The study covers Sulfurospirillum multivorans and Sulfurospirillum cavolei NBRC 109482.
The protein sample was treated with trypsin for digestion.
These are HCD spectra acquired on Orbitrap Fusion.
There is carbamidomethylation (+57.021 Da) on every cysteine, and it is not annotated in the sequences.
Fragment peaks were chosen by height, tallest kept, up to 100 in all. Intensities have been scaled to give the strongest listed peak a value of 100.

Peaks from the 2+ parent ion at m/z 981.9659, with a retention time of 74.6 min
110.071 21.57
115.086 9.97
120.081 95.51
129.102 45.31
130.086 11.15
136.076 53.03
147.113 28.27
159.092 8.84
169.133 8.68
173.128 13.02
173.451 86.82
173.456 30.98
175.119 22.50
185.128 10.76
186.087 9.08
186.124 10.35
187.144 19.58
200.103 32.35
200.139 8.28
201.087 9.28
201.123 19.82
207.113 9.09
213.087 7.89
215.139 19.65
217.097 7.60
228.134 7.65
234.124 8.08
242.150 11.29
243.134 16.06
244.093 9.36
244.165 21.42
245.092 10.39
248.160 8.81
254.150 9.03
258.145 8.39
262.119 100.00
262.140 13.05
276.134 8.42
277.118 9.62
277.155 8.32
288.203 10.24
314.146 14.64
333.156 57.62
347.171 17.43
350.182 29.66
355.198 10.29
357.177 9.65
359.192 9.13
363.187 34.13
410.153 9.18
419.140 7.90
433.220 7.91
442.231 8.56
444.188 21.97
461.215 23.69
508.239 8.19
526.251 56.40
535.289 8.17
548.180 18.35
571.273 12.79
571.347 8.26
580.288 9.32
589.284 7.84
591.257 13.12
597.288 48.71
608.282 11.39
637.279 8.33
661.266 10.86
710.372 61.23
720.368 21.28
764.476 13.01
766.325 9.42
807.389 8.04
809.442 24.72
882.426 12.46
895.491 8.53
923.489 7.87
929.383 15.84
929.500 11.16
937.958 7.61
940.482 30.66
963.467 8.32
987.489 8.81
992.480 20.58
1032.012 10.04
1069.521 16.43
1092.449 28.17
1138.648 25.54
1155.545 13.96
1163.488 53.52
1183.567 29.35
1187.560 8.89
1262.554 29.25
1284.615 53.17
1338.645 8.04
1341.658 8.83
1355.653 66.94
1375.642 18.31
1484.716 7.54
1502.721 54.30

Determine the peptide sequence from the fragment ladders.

Given a precursor m/z of 981.9659 and a charge of 2+, the neutral mass equals 1961.917 Da.

From the C-terminus, the y series, with water plus one proton (19.018) as its origin:
y1 147.113: +128.095 = K
y2 262.140: +115.027 = D
y3 363.187: +101.047 = T
y4 526.251: +163.064 = Y
y5 597.288: +71.037 = A
y6 710.372: +113.084 = L/I
y7 809.442: +99.070 = V
y8 940.482: +131.040 = M
y9 1069.521: +129.039 = E
y10 1183.567: +114.046 = N
y11 1284.615: +101.048 = T
y12 1355.653: +71.038 = A
y13 1502.721: +147.068 = F
Remaining mass between the last y ion and MH+: 460.20 = a gap, not read here

Stepping through the b ions from the N-terminus, beginning from a proton (1.007):
b2 262.119: +261.112 = a mass that would fit F + N
b3 333.156: +71.037 = A
b4 461.215: +128.059 = Q
b5 608.282: +147.067 = F

These steps get as far as [261.112 Da]AQFATNEMVLAYTDK, leaving the gaps open. Mass does not tell L from I, so L stands for either.

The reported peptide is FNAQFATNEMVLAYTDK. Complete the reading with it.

261.112: FN, 261.111 by calculation
Total: 1961.919 Da calculated, 1961.917 Da from the precursor.

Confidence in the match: 0.99
What each peak is: 147.113: y1, 262.140: y2, 363.187: y3, 526.251: y4, 597.288: y5, 710.372: y6, 809.442: y7, 940.482: y8, 1069.521: y9, 1183.567: y10, 1284.615: y11, 1355.653: y12, 1502.721: y13, 262.119: b2, 333.156: b3, 461.215: b4, 608.282: b5, 129.102: y1-H2O, 130.086: y1-NH3, 508.239: y4-H2O, 1484.716: y13-H2O, 245.092: b2-NH3, 444.188: b4-NH3, 591.257: b5-NH3, 234.124: a2, 433.220: a4, 580.288: a5, 185.128: int LA, 186.087: int NA, 200.103: int AQ, 244.093: int NE, 276.134: int QF, 314.146: int NAQ, 347.171: int AQF, 120.081: imm F, 136.076: imm Y